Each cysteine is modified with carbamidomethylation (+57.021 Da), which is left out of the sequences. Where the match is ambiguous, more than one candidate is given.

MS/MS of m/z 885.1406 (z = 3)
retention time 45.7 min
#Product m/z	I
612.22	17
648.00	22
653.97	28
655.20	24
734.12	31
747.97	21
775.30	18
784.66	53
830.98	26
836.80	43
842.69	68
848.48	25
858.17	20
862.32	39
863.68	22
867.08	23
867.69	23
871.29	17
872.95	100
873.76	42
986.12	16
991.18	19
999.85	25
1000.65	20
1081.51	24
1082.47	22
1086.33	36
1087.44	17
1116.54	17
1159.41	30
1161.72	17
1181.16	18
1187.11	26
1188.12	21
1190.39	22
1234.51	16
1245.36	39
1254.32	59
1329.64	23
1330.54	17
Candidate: KRTELFIAAEGIHTGQFVYCGKK
Conf.: 90%
PTMs: only the fixed ones | Elemental formula: C120H189N33O33S | Calculated monoisotopic mass: 2652.3846 Da | Matched intensity: 43% | Backbone bonds with an ion: 11 of 22 | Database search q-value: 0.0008 | Order not fixed by the main ion series: R2-F6, I7-E10, G11-I12, G15-V18
Assignments:
mz,ion
734.12,b13++
747.97,y13++
775.30,b6
784.66,b14++
842.69,y22+++
871.29,b7-NH3
999.85,b18++
1081.51,b19++
1086.33,y9
1087.44,y9 13C
1159.41,b10
1161.72,b20++
1181.16,b21-H2O++
1190.39,b21++
1254.32,b22++
1329.64,b12
1330.54,b12 13C

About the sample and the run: Origin (species): Homo sapiens. Sample details: material: cultured cells; health: colorectal cancer; mixed cell lines: SW480 (non-metastatic) and SW620 (metastatic). The peptides come from proteins digested with trypsin. Instrument used: LTQ Orbitrap Velos. Expect fragment mass errors of up to 0.5 m/z.